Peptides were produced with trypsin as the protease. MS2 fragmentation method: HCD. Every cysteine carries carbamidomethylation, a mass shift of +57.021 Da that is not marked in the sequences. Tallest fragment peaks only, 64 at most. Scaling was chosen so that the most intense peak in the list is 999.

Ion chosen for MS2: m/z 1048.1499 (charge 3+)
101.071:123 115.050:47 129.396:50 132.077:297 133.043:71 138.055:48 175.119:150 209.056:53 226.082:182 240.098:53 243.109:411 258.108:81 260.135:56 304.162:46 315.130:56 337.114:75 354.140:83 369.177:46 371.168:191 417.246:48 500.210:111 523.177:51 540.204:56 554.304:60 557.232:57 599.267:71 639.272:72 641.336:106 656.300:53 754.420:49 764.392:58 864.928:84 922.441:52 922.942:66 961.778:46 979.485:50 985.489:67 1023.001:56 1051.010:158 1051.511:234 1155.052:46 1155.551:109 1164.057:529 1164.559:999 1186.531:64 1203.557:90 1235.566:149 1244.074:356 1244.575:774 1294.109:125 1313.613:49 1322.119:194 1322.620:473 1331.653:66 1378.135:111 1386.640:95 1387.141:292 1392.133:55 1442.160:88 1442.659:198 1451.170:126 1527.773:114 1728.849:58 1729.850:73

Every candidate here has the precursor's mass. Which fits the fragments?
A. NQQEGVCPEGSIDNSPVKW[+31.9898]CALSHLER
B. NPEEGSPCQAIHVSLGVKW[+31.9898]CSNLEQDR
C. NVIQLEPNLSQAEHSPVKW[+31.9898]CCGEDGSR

A

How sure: 0.90
Annotated peaks: 175.119 y1; 304.162 y2; 417.246 y3; 554.304 y4; 641.336 y5; 754.420 y6; 985.489 y8; 1203.557 y9; 1331.653 y10; 1527.773 y12; 764.392 y12²⁺; 1728.849 y14; 864.928 y14²⁺; 922.441 y15²⁺; 1051.010 y18²⁺; 1164.057 y20²⁺; 1244.074 y21²⁺; 1322.119 y23²⁺; 1386.640 y24²⁺; 243.109 b2; 371.168 b3; 500.210 b4; 557.232 b5; 656.300 b6; 1186.531 y9-NH3; 1155.052 y20-H2O²⁺; 1155.551 y20-NH3²⁺; 1235.566 y21-NH3²⁺; 1313.613 y23-NH3²⁺; 1378.135 y24-NH3²⁺; 1442.160 y25-NH3²⁺; 226.082 b2-NH3; 354.140 b3-NH3; 540.204 b5-NH3; 639.272 b6-NH3; 240.098 QE-H2O internal; 258.108 QE internal; 315.130 QEG internal; 599.267 PEGSID internal; 101.071 immonium Q; 133.043 immonium C(cam); 922.942 y15²⁺ iso1; 1051.511 y18²⁺ iso1; 1164.559 y20²⁺ iso1; 1244.575 y21²⁺ iso1; 1322.620 y23²⁺ iso1; 1387.141 y24²⁺ iso1; 1442.659 y25-NH3²⁺ iso1; 1729.850 y14 iso1